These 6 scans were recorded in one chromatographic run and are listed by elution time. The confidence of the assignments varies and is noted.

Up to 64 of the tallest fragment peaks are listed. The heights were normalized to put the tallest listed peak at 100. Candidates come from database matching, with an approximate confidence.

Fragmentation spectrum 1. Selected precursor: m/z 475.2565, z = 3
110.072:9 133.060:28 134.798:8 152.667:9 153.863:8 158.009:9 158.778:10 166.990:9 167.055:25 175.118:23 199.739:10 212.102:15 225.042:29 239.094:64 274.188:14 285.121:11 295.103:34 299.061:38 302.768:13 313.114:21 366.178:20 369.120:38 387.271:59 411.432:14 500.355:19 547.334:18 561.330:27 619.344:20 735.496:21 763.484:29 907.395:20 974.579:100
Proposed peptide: VEHVESNEILVR, high
Modified residues: none
Bonds covered: 5 of 11
Peak assignments: 110.072 -> Imm-H | 175.118 -> y1 | 274.188 -> y2 | 366.178 -> b3 | 387.271 -> y3 | 500.355 -> y4

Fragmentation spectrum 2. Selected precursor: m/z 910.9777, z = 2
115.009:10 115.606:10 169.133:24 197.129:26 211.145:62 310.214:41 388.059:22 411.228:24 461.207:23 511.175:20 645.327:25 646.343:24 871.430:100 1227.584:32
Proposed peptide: LPVVNAVEQPEAYYTK, high
Modified residues: none
Bonds covered: 6 of 15
Peak assignments: 169.133 -> internal PV-CO | 197.129 -> internal PV | 211.145 -> b2 | 310.214 -> b3 | 411.228 -> y3 | 461.207 -> internal PEAY | 645.327 -> y5 | 871.430 -> y7 | 1227.584 -> y10

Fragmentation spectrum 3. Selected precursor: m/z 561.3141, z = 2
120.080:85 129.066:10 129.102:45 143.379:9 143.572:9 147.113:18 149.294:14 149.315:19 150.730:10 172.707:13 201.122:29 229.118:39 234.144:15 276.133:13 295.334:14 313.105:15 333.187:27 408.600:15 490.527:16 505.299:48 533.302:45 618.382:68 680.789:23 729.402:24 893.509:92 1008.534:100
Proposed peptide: IDFQIGTLSK, very high
Modified residues: none
Bonds covered: 6 of 9
Peak assignments: 120.080 -> Imm-F | 129.102 -> y1-H2O | 147.113 -> y1 | 201.122 -> a2 | 229.118 -> b2 | 234.144 -> y2 | 276.133 -> internal FQ | 505.299 -> y5 | 618.382 -> y6 | 893.509 -> y8 | 1008.534 -> y9

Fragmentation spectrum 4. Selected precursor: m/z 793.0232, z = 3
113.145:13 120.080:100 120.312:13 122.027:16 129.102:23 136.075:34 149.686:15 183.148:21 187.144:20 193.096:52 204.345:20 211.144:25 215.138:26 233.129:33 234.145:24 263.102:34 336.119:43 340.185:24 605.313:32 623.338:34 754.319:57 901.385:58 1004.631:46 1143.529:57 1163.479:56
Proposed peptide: DAMHLADFFDAPYEMFLESK, high
Modified residues: none
Bonds covered: 6 of 19
Peak assignments: 120.080 -> Imm-F | 129.102 -> y1-H2O | 136.075 -> Imm-Y | 234.145 -> y2 | 263.102 -> internal DF | 623.338 -> y5 | 754.319 -> b7 | 901.385 -> b8 | 1143.529 -> y9 | 1163.479 -> b10

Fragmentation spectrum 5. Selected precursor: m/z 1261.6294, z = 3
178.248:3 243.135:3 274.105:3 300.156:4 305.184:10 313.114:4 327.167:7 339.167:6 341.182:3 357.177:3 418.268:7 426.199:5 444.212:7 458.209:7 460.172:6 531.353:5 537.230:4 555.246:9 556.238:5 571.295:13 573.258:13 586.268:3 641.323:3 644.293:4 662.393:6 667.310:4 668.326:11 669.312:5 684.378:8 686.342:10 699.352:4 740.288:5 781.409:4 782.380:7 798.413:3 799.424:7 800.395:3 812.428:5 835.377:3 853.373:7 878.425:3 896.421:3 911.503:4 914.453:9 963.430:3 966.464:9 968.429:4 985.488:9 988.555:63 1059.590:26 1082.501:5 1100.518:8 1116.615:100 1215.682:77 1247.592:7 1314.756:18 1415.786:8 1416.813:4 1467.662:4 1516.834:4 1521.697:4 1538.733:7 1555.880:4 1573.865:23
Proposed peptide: ELNSELLDADFGYAIDASADVGTTVVGAPTQMLISAK, very high
Modified residues: none
Bonds covered: 23 of 36
Peak assignments: 243.135 -> b2 | 274.105 -> internal DAS | 300.156 -> internal LDA | 305.184 -> y3 | 327.167 -> internal PTQ | 339.167 -> b3-H2O | 357.177 -> b3 | 418.268 -> y4 | 426.199 -> b4-H2O | 444.212 -> b4 | 458.209 -> internal PTQM | 531.353 -> y5 | 555.246 -> b5-H2O | 571.295 -> internal PTQML | 573.258 -> b5 | 662.393 -> y6 | 668.326 -> b6-H2O | 669.312 -> b6-NH3 | 684.378 -> internal PTQMLI | 686.342 -> b6 | 781.409 -> b7-H2O | 799.424 -> b7 | 914.453 -> b8 | 985.488 -> b9 | 988.555 -> y9 | 1059.590 -> y10 | 1082.501 -> b10-H2O | 1100.518 -> b10 | 1116.615 -> y11 | 1215.682 -> y12 | 1247.592 -> b11 | 1314.756 -> y13 | 1415.786 -> y14 | 1467.662 -> b13 | 1516.834 -> y15 | 1521.697 -> b14-NH3 | 1573.865 -> y16

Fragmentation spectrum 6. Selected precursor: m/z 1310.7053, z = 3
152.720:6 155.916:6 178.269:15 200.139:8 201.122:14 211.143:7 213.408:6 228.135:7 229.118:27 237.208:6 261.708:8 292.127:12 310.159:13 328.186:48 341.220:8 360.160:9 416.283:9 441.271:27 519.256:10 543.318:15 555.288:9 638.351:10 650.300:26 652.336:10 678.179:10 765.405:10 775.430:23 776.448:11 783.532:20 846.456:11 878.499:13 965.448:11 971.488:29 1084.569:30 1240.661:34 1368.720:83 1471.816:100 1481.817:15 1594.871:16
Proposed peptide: NIYQMIPQEVTPLIPSSLVATYPFNNESPIVTLIK, low
Peak assignments: 200.139 -> a2 | 228.135 -> b2 | 519.256 -> b4 | 650.300 -> b5 | 783.532 -> y7 | 1471.816 -> y13

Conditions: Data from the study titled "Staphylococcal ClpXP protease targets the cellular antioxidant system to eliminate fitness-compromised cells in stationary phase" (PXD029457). The sample derives from Staphylococcus aureus. The digest was prepared with trypsin. MS used: Orbitrap Fusion Lumos.